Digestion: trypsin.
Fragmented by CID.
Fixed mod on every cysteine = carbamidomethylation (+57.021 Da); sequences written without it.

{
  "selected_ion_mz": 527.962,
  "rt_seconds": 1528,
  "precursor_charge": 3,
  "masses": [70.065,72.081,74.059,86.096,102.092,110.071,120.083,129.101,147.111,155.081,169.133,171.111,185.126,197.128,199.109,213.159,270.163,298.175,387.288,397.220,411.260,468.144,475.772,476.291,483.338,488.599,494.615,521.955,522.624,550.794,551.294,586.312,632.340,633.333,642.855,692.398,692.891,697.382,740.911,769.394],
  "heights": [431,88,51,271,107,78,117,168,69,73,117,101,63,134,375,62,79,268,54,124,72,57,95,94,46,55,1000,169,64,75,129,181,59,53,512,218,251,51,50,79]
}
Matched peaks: 70.065: imm. P | 72.081: imm. V | 74.059: y1++ | 86.096: imm. L/I | 110.071: imm. H | 120.083: imm. F | 129.101: y1-H2O+ | 147.111: y1+ | 169.133: internal-PV-CO | 171.111: a2+ | 197.128: internal-PV | 199.109: b2+ | 213.159: internal-VL | 298.175: b3+ | 411.260: b4+ | 475.772: b9++ | 521.955: prec-H2O+++ | 550.794: y10++ | 586.312: y11++ | 632.340: y6+ | 642.855: y12++ | 692.398: y13++ | 740.911: y14++ | 769.394: y7+
Best hit: TPVLAAFLHGISNNK
Certainty: 99%
Close rivals: none close
Modified residues: none | Elemental formula: C72H116N20O20 | Theoretical neutral mass: 1580.8675 Da | Share of listed intensity explained: 63% | Bonds covered: 8 of 14 | Observed mass: 1580.864 Da